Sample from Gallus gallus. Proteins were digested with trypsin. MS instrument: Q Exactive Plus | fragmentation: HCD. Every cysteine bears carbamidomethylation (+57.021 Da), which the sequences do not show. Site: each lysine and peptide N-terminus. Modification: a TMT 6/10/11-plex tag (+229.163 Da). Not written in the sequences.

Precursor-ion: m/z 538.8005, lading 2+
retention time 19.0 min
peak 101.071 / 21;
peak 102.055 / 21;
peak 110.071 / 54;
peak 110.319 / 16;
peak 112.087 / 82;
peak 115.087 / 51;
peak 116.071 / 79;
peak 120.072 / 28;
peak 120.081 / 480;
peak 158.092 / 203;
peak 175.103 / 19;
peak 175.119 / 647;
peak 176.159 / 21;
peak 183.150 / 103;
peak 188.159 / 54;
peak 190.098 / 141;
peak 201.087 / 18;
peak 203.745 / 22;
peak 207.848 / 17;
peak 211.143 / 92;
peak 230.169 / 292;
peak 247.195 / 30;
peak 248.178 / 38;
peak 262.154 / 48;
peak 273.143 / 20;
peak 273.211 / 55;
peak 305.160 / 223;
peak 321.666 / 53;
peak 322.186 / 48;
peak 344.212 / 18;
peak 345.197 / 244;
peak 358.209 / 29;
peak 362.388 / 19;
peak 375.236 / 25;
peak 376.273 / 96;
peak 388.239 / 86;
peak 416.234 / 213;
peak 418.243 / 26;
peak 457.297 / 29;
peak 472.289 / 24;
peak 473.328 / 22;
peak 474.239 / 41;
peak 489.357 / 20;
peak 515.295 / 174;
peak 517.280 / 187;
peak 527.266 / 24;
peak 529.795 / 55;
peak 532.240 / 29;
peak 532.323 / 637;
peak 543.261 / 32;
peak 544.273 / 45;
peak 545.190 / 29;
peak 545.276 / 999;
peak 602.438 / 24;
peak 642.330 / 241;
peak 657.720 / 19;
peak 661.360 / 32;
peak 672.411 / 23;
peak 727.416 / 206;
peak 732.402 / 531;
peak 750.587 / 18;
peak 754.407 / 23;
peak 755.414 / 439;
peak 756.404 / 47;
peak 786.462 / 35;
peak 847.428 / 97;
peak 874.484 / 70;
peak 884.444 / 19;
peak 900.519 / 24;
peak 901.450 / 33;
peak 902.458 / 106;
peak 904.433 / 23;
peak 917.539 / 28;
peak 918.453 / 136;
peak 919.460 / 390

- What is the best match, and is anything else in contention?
  1. DAEPLFR | 99%

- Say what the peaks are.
  E immonium (102.06); R-17 immonium (112.09); F immonium (120.08); y1-17 (158.09); y1 (175.12); int. PL-28 (183.15); int. AE (201.09); int. PL (211.14); cleaved tag (230.17); y2-17 (305.16); y2 (322.19); b1 (345.20); int. PLF (358.21); a2 (388.24); b2 (416.23); y3-17 (418.24); y4-17 (515.30); a3 (517.28); b3-18 (527.27); p-18^2 (529.80); y4 (532.32); b3 (545.28); b4 (642.33); y5 (661.36); a5 (727.42); y6 (732.40); b5 (755.41)

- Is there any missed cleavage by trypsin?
  Missed sites: 0.